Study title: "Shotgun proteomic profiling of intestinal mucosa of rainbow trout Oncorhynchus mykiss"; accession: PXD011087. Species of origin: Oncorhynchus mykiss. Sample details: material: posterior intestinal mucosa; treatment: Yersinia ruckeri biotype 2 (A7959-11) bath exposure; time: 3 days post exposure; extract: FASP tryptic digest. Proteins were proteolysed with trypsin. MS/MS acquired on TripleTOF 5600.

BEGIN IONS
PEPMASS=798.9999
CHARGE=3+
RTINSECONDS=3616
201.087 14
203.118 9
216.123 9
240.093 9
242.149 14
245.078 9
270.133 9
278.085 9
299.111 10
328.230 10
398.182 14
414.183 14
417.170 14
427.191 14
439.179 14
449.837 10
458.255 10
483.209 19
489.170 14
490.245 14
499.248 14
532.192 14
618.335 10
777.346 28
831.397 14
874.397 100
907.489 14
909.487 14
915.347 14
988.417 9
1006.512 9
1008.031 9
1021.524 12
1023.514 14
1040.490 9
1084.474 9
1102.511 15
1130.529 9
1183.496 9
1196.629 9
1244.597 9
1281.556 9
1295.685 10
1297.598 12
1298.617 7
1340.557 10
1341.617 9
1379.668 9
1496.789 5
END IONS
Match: AAEEAMLSDMDENNPGTEWER
How sure: tentative, 60%
Measured neutral mass: 2393.978 Da
Peak identities:
490.245,y3
777.346,y6
874.397,y7
1084.474,y9-H2O
1102.511,y9